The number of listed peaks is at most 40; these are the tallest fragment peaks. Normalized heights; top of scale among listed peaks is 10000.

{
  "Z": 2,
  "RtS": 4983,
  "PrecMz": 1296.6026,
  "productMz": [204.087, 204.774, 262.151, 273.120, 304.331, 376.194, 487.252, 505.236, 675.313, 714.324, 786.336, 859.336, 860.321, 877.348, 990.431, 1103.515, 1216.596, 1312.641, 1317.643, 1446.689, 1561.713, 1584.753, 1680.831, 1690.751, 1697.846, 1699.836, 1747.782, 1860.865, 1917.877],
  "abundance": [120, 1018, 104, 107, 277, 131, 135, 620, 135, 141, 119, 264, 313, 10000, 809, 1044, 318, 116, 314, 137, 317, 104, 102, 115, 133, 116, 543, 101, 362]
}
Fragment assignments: y2 +SR (262.151), y3 +N (376.194), y4 +E (505.236), y7 +PC[+57.0215]D (877.348), y8 +I (990.431), y9 +L (1103.515), y10 +I (1216.596), y11 +T (1317.643), y12 +E (1446.689), y13 +D (1561.713), y14 +E (1690.751), y15 +G (1747.782), y16 +L (1860.865), y17 +G (1917.877), b3 +GTN (273.120), b5 +LT (487.252), b7 +GM (675.313), y7-H2O (859.336), y7-NH3 (860.321), b8-H2O (714.324), b16-H2O (1584.753), b17-H2O (1697.846)
Shortlist:
1. GTNLTGMGLGEDETILIPC[+57.0215]DENSR	very high, 99%
Modified residues: carbamidomethylation on C19; Molecular formula: C105H174N30O42S2; Calculated monoisotopic mass: 2591.1843 Da; Backbone bonds with an ion: 16 of 23; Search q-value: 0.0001; Stretches of unproven order: G1-N3, L4-T5, G6-M7, P18-D20, S23-R24

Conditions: Cleavage enzyme: trypsin. Acquisition was done on Q Exactive.